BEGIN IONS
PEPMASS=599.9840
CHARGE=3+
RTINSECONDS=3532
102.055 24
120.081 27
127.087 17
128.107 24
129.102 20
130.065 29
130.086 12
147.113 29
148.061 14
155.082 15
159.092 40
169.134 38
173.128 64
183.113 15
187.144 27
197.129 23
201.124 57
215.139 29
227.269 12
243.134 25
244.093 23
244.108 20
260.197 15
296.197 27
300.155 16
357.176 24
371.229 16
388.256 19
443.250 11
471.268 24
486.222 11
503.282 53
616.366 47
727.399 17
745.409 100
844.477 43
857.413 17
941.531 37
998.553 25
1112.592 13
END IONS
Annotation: [(102.055, "imm E"), (127.087, "internal GP-CO"), (129.102, "y1-H2O"), (130.086, "y1-NH3"), (147.113, "y1"), (155.082, "internal GP"), (159.092, "imm W"), (169.134, "internal PV-CO"), (173.128, "a2"), (183.113, "b2-H2O"), (187.144, "internal TI-CO"), (197.129, "internal PV"), (201.124, "b2"), (215.139, "internal TI"), (243.134, "internal IE"), (244.093, "internal DQ"), (244.108, "internal GW"), (260.197, "y2"), (296.197, "b3-H2O"), (300.155, "internal IEG"), (357.176, "internal IDQ"), (371.229, "y3-NH3"), (388.256, "y3"), (443.250, "b4"), (471.268, "y8 2+"), (486.222, "internal EIDQ"), (503.282, "y4"), (616.366, "y5"), (727.399, "y6-H2O"), (745.409, "y6"), (844.477, "y7"), (857.413, "b8"), (941.531, "y8"), (998.553, "y9"), (1112.592, "y10")]
Suggested sequence: VTIEGWNGPVEIDQIK
Probability: 99%
PTMs: none
Cleavages seen: 12 of 15
Observed mass: 1796.930 Da
Stretches of unproven order: V1-T2, I3-E4, G5-W6

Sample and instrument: The digest was prepared with trypsin. Fragment ions were generated by HCD.